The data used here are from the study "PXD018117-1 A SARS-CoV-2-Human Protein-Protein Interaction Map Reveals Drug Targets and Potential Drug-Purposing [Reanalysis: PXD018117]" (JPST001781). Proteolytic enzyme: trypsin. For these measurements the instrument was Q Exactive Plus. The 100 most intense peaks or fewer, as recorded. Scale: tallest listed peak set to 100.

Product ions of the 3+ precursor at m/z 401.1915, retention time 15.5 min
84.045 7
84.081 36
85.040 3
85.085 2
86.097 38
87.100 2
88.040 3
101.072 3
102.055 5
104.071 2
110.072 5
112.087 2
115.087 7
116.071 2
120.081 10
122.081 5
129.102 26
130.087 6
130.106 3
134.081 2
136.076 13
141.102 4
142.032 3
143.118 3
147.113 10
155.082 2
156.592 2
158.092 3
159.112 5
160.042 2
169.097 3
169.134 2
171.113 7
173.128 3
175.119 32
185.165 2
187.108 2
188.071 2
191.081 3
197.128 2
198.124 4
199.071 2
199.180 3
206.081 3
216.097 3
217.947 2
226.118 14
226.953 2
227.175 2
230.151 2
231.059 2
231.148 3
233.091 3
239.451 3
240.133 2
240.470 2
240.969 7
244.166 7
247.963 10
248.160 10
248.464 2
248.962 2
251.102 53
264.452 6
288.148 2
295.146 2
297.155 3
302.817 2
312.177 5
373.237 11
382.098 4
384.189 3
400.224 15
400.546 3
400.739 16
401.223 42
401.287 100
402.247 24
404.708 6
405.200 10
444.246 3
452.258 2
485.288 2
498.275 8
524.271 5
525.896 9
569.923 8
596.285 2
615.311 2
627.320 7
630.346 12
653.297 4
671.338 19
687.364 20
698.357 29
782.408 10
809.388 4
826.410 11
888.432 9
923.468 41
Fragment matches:
175.12 → y1 +R
312.18 → y2 +H
156.59 → y2++
498.28 → y4 +SV
627.32 → y5 +E
698.36 → y6 +A
826.41 → y7 +Q
923.47 → y8 +P
158.09 → y1-NH3
809.39 → y7-NH3
404.71 → y7-H2O++
405.20 → y7-NH3++
88.04 → a1
251.10 → a2
297.16 → int PQA
84.05 → imm(E-H2O)
101.07 → imm(Q)
102.06 → imm(E)
110.07 → imm(H)
112.09 → imm(R-NH3)
136.08 → imm(Y)
Candidate: DYPQAESVHR
P(correct): 99%
Formula: C51H76N16O18
Monoisotopic mass: 1200.5523 Da
Error: +0.3 ppm
Explained intensity: 29%
Precursor neutral mass: 1200.553 Da
Residues whose order the peaks leave open: D1-Y2, S7-V8